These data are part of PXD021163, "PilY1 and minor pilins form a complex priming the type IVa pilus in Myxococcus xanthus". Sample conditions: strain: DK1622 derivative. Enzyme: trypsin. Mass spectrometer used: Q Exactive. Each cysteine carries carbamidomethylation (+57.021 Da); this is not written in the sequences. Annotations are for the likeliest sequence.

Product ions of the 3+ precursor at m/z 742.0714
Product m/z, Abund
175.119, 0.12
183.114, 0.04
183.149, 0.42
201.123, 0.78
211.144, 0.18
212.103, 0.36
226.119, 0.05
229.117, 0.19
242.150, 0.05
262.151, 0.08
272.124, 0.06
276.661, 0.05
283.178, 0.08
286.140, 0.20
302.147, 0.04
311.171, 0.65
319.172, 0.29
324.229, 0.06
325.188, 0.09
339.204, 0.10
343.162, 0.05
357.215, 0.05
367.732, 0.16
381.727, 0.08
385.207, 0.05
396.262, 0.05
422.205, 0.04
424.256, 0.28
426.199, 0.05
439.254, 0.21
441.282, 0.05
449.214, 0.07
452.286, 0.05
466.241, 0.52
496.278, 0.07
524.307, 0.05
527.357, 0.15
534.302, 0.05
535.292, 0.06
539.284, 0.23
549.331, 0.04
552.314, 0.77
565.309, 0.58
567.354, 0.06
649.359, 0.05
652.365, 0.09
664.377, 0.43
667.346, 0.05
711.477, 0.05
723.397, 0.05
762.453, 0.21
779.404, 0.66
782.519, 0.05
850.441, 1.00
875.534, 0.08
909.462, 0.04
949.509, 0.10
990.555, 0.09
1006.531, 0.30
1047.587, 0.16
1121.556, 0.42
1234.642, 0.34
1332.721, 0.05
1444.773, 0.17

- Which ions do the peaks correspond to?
  175.119 y1 +R, 262.151 y2 +S, 319.172 y3 +G, 466.241 y4 +F, 565.309 y5 +V, 664.377 y6 +V, 779.404 y7 +D, 850.441 y8 +A, 949.509 y9 +V, 1006.531 y10 +G, 1121.556 y11 +D, 1234.642 y12 +I, 1444.773 y14 +PI, 229.117 b2 +DI, 539.284 b5 +PNV, 652.365 b6 +I, 990.555 b9 +QPI, 302.147 y3-NH3, 449.214 y4-NH3, 422.205 b4-H2O, 201.123 a2, 183.149 int(IP-CO), 211.144 int(IP), 212.103 int(PN), 226.119 int(QP), 242.150 int(IQ), 272.124 int(DGV), 286.140 int(IDG), 311.171 int(PNV), 324.229 int(PII), 325.188 int(IPN), 339.204 int(IQP), 343.162 int(DGVA), 385.207 int(IDGV), 424.256 int(IPNV), 439.254 int(PIID), 452.286 int(IQPI), 496.278 int(PIIDG), 552.314 int(PNVIQ)

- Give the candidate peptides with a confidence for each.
  DIPNVIQPIIDGVADVVFGSR
How sure: high, 99%

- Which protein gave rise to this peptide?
  Glycosyl transferase, group 2 family protein (MXAN_6784, Q1CXH2), residues 108 to 128.

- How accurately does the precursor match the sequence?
  Using the theoretical m/z of 742.0706, one obtains an error of +1.1 ppm.

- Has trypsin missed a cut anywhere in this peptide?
  Zero.